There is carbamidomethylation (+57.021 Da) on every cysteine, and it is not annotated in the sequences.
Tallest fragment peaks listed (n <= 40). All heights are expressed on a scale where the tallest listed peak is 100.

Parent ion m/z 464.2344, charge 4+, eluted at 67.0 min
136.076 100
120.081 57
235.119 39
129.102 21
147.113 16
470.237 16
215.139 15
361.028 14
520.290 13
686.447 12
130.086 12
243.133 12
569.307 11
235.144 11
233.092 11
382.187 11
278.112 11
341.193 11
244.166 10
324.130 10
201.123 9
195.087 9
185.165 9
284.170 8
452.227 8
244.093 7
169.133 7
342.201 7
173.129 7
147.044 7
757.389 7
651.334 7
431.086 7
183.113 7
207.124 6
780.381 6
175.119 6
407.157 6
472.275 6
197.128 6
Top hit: YNEIPHFPVSTVEGHK (99%)
Mods: none; Formula: C85H124N22O25; Monoisotopic mass: 1852.9108 Da; Mass error: -1.2 ppm; Matched intensity: 77%; Observed mass: 1852.908 Da
Explained peaks:
136.076 100 "imm Y"
120.081 57 "imm F"
235.119 39 "internal PH"
129.102 21 "y(1)-H2O"
147.113 16 "y(1)"
470.237 16 "y(4)"
215.139 15 "internal EI-CO"
361.028 14 "n/a"
520.290 13 "n/a"
686.447 12 "n/a"
130.086 12 "y(1)-NH3"
243.133 12 "internal EI"
569.307 11 "y(5)"
235.144 11 "n/a"
233.092 11 "n/a"
382.187 11 "internal PHF"
278.112 11 "b(2)"
341.193 11 "y(3)"
244.166 10 "n/a"
324.130 10 "internal EGH"
201.123 9 "internal TV"
195.087 9 "internal GH"
185.165 9 "n/a"
284.170 8 "y(2)"
452.227 8 "y(4)-H2O"
244.093 7 "internal NE"
169.133 7 "internal PV-CO"
342.201 7 "n/a"
173.129 7 "internal TV-CO"
147.044 7 "n/a"
757.389 7 "y(7)"
651.334 7 "n/a"
431.086 7 "n/a"
183.113 7 "internal TV-H2O"
207.124 6 "internal PH-CO"
780.381 6 "n/a"
175.119 6 "n/a"
407.157 6 "b(3)"
472.275 6 "n/a"
197.128 6 "internal PV"

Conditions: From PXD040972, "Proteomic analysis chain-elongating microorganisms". enzyme=trypsin. MS/MS on Q Exactive, fragmentation by HCD.